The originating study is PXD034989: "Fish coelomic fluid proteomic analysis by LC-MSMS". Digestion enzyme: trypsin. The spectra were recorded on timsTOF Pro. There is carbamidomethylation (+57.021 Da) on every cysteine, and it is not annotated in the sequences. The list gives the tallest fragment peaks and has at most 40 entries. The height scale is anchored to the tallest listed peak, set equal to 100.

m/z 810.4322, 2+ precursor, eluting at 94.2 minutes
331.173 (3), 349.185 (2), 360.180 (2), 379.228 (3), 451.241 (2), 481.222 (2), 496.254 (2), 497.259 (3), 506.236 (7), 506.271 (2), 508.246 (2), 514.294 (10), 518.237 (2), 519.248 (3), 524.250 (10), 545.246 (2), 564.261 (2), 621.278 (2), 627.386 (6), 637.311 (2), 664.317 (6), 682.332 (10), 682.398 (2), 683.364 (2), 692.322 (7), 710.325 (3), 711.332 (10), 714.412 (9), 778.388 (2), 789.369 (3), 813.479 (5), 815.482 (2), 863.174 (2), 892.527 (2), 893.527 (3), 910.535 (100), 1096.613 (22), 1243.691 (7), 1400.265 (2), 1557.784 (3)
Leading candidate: AGTFFWPVSIPLER, near certain
Theoretical neutral mass: 1618.8508 Da
Mass error: -0.6 ppm
Backbone bonds with an ion: 7 of 13
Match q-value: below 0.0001
Peaks accounted for:
331.173 3 unknown
349.185 2 unknown
360.180 2 unknown
379.228 3 unknown
451.241 2 unknown
481.222 2 int(FFW)
496.254 2 a5
497.259 3 unknown
506.236 7 b5-H2O
506.271 2 unknown
508.246 2 unknown
514.294 10 y4
518.237 2 unknown
519.248 3 unknown
524.250 10 b5
545.246 2 unknown
564.261 2 unknown
621.278 2 unknown
627.386 6 y5
637.311 2 unknown
664.317 6 unknown
682.332 10 a6
682.398 2 unknown
683.364 2 unknown
692.322 7 b6-H2O
710.325 3 b6
711.332 10 unknown
714.412 9 y6
778.388 2 unknown
789.369 3 b7-H2O
813.479 5 y7
815.482 2 unknown
863.174 2 unknown
892.527 2 y8-H2O
893.527 3 unknown
910.535 100 y8
1096.613 22 y9
1243.691 7 y10
1400.265 2 unknown
1557.784 3 unknown